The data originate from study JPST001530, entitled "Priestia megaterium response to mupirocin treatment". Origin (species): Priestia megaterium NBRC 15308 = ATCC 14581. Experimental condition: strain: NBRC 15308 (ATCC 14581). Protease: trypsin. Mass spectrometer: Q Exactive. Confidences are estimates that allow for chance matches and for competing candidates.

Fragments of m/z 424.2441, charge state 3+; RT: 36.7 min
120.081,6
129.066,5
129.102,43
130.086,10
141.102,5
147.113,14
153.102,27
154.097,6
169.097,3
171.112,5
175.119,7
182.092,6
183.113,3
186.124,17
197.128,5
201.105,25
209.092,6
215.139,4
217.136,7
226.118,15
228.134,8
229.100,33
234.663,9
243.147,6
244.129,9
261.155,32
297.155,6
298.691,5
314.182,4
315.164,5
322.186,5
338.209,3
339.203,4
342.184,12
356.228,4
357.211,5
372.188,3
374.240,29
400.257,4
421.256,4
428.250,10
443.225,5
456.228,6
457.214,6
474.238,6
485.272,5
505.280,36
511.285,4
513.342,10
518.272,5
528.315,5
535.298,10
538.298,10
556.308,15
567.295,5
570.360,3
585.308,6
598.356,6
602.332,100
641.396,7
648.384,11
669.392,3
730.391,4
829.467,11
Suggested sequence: GKEILGAPMLNK, very strong, 99%
Mods: none
Elemental formula: C56H99N15O16S
Mass error: -0.8 ppm
Explained intensity: 68%
Protein's organism: Priestia megaterium
Measured neutral mass: 1269.710 Da
Annotated peaks:
* 129.066 = int(GA)
* 129.102 = y1-H2O
* 130.086 = y1-NH3
* 147.113 = y1
* 169.097 = b2-NH3
* 171.112 = int(LG)
* 186.124 = b2
* 201.105 = int(PM-CO)
* 226.118 = int(GAP)
* 228.134 = int(LN)
* 229.100 = int(PM)
* 243.147 = y2-H2O
* 244.129 = y2-NH3
* 261.155 = y2
* 297.155 = b3-H2O
* 315.164 = b3
* 339.203 = int(LGAP)
* 342.184 = int(PML)
* 356.228 = y3-H2O
* 357.211 = y3-NH3
* 374.240 = y3
* 400.257 = a4
* 428.250 = b4
* 456.228 = int(PMLN)
* 505.280 = y4
* 570.360 = a6
* 585.308 = y5-NH3
* 598.356 = b6
* 602.332 = y5
* 641.396 = a7
* 669.392 = b7
* 730.391 = y7